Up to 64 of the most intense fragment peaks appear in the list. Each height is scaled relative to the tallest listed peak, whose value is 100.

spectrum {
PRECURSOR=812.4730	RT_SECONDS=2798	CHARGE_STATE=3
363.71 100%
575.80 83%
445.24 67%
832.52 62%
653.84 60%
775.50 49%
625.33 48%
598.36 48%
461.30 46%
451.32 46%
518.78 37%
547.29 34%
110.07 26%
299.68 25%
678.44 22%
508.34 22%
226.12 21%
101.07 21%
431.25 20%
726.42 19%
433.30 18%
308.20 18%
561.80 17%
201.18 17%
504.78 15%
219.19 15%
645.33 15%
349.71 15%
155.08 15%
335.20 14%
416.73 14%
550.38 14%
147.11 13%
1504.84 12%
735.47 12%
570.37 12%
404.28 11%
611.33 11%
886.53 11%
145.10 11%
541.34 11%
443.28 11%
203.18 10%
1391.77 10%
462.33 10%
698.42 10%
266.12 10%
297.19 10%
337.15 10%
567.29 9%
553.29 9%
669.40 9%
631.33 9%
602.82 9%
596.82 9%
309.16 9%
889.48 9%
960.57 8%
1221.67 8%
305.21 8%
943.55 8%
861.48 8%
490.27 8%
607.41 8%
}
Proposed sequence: [+304.2054]-VH[+57.0215]QYFNVGLIQPGAVK[+304.2054]
ID confidence: favoured, 65%
Other possibilities: other, outside chance, 35%
Precursor neutral mass: 2434.397 Da
Labelled peaks:
101.07  Q immonium
110.07  H immonium
155.08  internal PG
226.12  internal QP
299.68  b2++
305.21  whole tag
363.71  b3++
404.28  b1
433.30  y1-H2O
445.24  b4++
451.32  y1
518.78  b5++
550.38  y2
567.29  b6-NH3++
570.37  a2
575.80  b6++
598.36  b2
625.33  b7++
645.33  b8-NH3++
653.84  b8++
678.44  y4
698.42  a3
726.42  b3
775.50  y5
861.48  a4
886.53  y6-NH3
889.48  b4

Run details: Species sampled: Capra hircus. Peptides were produced with trypsin as the protease. MS/MS acquired on Q Exactive HF.